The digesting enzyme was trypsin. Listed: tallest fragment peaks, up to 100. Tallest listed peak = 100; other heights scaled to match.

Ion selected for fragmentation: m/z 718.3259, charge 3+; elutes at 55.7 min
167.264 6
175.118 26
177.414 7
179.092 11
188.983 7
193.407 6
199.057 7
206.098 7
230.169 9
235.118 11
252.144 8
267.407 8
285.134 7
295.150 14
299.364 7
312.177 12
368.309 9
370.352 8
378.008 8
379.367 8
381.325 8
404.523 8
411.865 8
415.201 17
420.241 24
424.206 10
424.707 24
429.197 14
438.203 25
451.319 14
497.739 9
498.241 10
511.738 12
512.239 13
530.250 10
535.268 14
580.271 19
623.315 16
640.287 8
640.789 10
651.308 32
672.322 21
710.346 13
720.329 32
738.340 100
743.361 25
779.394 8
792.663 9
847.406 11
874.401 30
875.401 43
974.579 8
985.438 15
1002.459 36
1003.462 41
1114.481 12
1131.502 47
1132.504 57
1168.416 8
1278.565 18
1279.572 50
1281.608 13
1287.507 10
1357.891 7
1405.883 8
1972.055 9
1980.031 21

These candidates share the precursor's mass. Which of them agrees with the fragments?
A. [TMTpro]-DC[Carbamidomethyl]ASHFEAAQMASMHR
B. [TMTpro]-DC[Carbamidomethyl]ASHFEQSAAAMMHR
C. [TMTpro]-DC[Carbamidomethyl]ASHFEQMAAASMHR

Answer: C, [TMTpro]-DC[Carbamidomethyl]ASHFEQMAAASMHR.

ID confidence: 99%
Assignments: y1 = 175.118, HF internal = 285.134, y2-17 = 295.150, y2 = 312.177, b1 = 420.241, b5-18^2+ = 429.197, b5^2+ = 438.203, b6^2+ = 511.738, y4-18 = 512.239, y4 = 530.250, b2 = 580.271, a3 = 623.315, b8^2+ = 640.287, b8^2+ 13C = 640.789, b3 = 651.308, y6 = 672.322, a4 = 710.346, b4-18 = 720.329, b4 = 738.340, y7 = 743.361, a5 = 847.406, y8 = 874.401, b5 = 875.401, y9-17 = 985.438, y9 = 1002.459, y9 13C = 1003.462, y10-17 = 1114.481, y10 = 1131.502, y10 13C = 1132.504, y11 = 1278.565, b8 = 1279.572